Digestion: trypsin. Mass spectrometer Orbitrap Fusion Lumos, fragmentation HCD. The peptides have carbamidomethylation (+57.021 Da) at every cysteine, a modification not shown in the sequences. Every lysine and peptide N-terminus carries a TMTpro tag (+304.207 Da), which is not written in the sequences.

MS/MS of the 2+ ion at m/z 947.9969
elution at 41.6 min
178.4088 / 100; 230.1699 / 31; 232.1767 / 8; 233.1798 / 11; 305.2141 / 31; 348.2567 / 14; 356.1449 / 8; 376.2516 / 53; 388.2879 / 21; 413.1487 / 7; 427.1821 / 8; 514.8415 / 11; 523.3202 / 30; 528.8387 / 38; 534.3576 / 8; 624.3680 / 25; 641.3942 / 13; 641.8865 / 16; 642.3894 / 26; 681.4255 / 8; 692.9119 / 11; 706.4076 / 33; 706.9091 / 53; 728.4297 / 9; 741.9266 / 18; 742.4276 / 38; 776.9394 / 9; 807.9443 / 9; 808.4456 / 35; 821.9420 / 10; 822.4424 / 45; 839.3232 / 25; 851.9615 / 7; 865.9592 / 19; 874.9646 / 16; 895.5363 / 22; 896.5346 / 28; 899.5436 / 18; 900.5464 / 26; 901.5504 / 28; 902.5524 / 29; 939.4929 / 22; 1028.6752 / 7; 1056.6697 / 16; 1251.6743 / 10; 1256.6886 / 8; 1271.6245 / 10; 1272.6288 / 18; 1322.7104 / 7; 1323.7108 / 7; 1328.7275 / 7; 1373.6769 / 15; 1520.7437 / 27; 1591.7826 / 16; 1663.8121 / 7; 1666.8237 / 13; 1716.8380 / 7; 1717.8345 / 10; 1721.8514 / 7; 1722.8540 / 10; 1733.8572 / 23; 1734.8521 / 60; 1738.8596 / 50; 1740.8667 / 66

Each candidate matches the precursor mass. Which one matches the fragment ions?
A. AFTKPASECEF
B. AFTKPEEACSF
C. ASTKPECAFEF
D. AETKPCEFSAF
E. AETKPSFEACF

The answer is AFTKPEEACSF, option B.

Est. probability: 99%
Ion assignments:
- 413.1487: y3+ +CSF
- 839.3232: y7+
- 1271.6245: y8+ +K
- 376.2516: b1+ +A
- 523.3202: b2+ +F
- 624.3680: b3+ +T
- 1056.6697: b4+ +K
- 641.8865: b6++ +PE
- 706.4076: b7++ +E
- 741.9266: b8++ +A
- 821.9420: b9++ +C
- 348.2567: a1+
- 1028.6752: a4+
- 356.1449: int(PEE)
- 427.1821: int(PEEA)
- 681.4255: int(FTK)
- 305.2141: intact tag
- 706.9091: b7++ isotope